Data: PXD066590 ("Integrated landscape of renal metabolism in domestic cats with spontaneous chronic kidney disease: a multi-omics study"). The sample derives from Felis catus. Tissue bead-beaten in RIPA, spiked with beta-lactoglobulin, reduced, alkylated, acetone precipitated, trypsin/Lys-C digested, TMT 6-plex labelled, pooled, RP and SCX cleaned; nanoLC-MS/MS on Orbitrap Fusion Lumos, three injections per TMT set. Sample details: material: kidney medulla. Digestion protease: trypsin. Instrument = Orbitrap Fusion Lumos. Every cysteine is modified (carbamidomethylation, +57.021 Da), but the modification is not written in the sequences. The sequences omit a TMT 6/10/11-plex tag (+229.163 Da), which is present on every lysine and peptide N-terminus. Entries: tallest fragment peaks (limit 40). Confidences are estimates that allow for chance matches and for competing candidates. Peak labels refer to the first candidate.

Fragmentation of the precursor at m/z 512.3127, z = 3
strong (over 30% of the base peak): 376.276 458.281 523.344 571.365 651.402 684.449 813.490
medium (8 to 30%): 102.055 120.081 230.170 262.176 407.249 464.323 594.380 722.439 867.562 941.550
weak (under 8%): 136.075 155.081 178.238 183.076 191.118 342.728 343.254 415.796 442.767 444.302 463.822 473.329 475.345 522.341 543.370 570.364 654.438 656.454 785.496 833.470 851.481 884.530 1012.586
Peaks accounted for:
* 102.055 = imm E
* 120.081 = imm F
* 230.170 = tag ion
* 262.176 = y2++
* 343.254 = b1+
* 376.276 = y1+
* 458.281 = b2+
* 523.344 = y2+
* 543.370 = a3+
* 571.365 = b3+
* 594.380 = y3+
* 651.402 = y4+
* 656.454 = a4+
* 684.449 = b4+
* 722.439 = y5+
* 785.496 = a5+
* 813.490 = b5+
* 833.470 = y6-H2O+
* 851.481 = y6+
* 884.530 = b6+
* 941.550 = b7+
* 1012.586 = b8+
Peptide: IDLIEAGAFK, 99%
Calculated mass: 1533.9172 Da
Mass error: -0.6 ppm
Bond coverage: 9 of 9
Neutral mass: 1533.916 Da
Order taken from the database: none